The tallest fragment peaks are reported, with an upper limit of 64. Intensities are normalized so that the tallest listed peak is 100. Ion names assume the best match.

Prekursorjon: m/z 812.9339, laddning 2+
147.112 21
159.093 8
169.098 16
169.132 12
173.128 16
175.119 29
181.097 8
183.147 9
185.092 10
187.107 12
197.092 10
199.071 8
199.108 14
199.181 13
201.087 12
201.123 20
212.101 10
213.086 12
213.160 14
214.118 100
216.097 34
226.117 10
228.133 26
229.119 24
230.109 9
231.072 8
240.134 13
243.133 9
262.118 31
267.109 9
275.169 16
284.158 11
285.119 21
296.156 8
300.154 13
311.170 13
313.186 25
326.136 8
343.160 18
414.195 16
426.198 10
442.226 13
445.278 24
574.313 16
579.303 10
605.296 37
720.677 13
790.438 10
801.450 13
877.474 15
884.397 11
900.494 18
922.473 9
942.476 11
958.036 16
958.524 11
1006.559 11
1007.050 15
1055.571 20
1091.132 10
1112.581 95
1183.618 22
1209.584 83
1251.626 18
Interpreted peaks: no ion series assigned
Top hit: not identified
Neutral mass: 1623.853 Da

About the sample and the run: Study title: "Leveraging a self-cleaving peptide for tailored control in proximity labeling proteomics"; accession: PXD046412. The sample is from Homo sapiens. Sample conditions: material: cells; extract: streptavidin pull-down of biotinylated proteins. The digesting enzyme was trypsin. Recorded on Q Exactive HF. The peak lists were processed by MaxQuant, which moves fragments of known charge to their 1+ m/z.